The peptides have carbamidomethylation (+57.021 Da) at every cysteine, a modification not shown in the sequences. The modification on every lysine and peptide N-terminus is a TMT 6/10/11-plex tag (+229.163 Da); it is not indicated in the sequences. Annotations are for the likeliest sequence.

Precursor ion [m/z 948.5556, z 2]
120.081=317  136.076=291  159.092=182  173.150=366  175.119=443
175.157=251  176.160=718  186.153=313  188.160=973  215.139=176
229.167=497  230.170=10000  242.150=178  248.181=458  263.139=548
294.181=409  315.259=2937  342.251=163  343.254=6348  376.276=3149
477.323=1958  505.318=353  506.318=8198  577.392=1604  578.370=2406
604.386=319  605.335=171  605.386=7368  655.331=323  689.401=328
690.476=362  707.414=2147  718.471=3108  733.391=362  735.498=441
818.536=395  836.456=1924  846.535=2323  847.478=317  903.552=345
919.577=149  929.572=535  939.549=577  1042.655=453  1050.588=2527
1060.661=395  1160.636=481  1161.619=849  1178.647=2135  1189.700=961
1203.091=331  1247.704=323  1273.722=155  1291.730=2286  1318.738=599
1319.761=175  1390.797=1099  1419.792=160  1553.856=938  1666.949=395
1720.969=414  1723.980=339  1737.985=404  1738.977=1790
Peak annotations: 376.276 [y(1) +K], 477.323 [y(2) +T], 578.370 [y(3) +T], 707.414 [y(4) +E], 836.456 [y(5) +E], 1050.588 [y(7) +TL], 1178.647 [y(8) +Q], 1291.730 [y(9) +I], 1390.797 [y(10) +V], 1553.856 [y(11) +Y], 343.254 [b(1) +L], 506.318 [b(2) +Y], 605.386 [b(3) +V], 718.471 [b(4) +I], 846.535 [b(5) +Q], 1060.661 [b(7) +TL], 1189.700 [b(8) +E], 1318.738 [b(9) +E], 1419.792 [b(10) +T], 689.401 [y(4)-H2O], 1160.636 [y(8)-H2O], 1161.619 [y(8)-NH3], 1273.722 [y(9)-H2O], 929.572 [b(6)-H2O], 1042.655 [b(7)-H2O], 315.259 [a(1)], 577.392 [a(3)], 690.476 [a(4)], 818.536 [a(5)], 939.549 [p-H2O²⁺], 215.139 [int TL], 242.150 [int IQ], 263.139 [int YV], 136.076 [immonium Y], 230.170 [cleaved tag]
Best match: LYVIQTLEETTK, high, 99%
Chemical formula: C81[13C]8H148N16[15N]2O26 | Calculated monoisotopic mass: 1895.1021 Da | Mass error: -2.9 ppm | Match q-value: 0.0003 | Protein's organism: Homo sapiens | Precursor neutral mass: 1895.097 Da

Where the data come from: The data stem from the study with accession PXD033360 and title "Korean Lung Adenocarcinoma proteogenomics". Taxon: Homo sapiens. Sample details: material: lung tissue; clinical group: never-smoker lung adenocarcinoma without EGFR or ALK alteration; extract: tryptic peptides, high-pH reversed-phase fraction, global proteome; fraction: 14. Enzymatic digestion was performed using trypsin. Fragment spectra were generated by HCD and measured on Q Exactive.